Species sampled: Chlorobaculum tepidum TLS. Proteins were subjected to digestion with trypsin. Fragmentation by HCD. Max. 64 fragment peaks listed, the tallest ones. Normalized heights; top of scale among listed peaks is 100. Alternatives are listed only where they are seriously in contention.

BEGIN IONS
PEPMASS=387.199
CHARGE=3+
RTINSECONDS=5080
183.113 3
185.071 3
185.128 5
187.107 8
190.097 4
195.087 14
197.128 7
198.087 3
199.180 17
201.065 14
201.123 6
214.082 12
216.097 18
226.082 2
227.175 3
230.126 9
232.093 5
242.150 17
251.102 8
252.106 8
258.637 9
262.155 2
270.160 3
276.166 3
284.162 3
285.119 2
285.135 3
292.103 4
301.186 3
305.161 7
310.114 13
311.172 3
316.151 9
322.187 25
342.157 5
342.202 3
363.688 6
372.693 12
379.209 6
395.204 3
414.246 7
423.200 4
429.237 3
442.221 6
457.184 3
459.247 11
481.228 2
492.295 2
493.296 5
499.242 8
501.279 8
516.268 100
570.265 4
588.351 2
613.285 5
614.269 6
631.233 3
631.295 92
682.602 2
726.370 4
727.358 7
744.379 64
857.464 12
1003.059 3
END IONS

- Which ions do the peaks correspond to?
  y2 +FR = 322.187; y3 +H = 459.247; y3^2+ = 230.126; y4 +G = 516.268; y4^2+ = 258.637; y5 +D = 631.295; y5^2+ = 316.151; y6 +L = 744.379; y6^2+ = 372.693; y7 +L = 857.464; y7^2+ = 429.237; b3 +SSG = 232.093; y2-NH3 = 305.161; y3-NH3 = 442.221; y4-NH3 = 499.242; y5-H2O = 613.285; y5-NH3 = 614.269; y6-H2O = 726.370; y6-NH3 = 727.358; y6-H2O^2+ = 363.688; b3-H2O = 214.082; b4-H2O = 285.119; int AL = 185.128; int GH = 195.087; int SGA-H2O = 198.087; int LL-CO = 199.180; int SGA = 216.097; int LL = 227.175; int GAL = 242.150; int HF = 285.135; int DGH = 310.114; int GHF = 342.157; int LLD = 342.202; int LDGH = 423.200; int DGHF = 457.184

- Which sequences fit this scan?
  SSGALLDGHFR
Estimated confidence: 0.99

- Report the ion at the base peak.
  The ion at m/z 516.268 is y4, corresponding to the last 4 residues (GHFR), charge 1+.

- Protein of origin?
  Orotate phosphoribosyltransferase (pyrE, Q8KG85), residues 4 to 14.

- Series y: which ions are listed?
  y2, y3, y4, y5, y6 and y7.